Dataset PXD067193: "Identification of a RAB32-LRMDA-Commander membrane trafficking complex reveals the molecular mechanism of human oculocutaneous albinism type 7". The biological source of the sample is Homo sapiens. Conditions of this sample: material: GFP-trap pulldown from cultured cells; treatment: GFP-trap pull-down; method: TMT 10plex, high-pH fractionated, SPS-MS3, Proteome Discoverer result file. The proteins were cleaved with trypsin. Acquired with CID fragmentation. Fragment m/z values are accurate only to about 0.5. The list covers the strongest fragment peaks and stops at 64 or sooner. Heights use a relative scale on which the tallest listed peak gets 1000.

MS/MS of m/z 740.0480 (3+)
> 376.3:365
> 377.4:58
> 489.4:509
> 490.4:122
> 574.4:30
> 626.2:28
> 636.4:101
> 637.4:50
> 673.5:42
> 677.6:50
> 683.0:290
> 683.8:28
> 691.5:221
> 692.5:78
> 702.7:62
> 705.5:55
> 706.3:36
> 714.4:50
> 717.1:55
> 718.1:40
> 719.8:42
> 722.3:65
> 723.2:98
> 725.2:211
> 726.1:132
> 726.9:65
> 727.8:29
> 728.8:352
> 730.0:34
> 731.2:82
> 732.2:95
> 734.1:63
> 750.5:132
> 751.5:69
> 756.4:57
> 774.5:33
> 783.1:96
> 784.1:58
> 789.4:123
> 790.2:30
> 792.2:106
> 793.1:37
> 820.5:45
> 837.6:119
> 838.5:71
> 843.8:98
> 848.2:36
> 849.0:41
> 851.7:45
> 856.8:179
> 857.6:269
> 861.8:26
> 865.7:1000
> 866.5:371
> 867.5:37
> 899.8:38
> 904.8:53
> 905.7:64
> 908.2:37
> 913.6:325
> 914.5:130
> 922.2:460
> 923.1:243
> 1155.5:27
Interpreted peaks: 376.3 = y1 +K[+229.1629], 489.4 = y2 +I, 636.4 = y3 +F, 750.5 = y4 +N, 837.6 = y5 +S, 691.5 = b11^2, 792.2 = b13^2 +SN, 865.7 = b14^2 +F, 922.2 = b15^2 +I, 820.5 = y5-NH3, 783.1 = b13-H2O^2, 756.4 = a6, 377.4 = y1 13C, 490.4 = y2 13C, 637.4 = y3 13C, 751.5 = y4 13C, 838.5 = y5 13C
Top candidate: SMQNWHQLENLSNFIK[+229.1629] (low)
Neutral mass: 2217.122 Da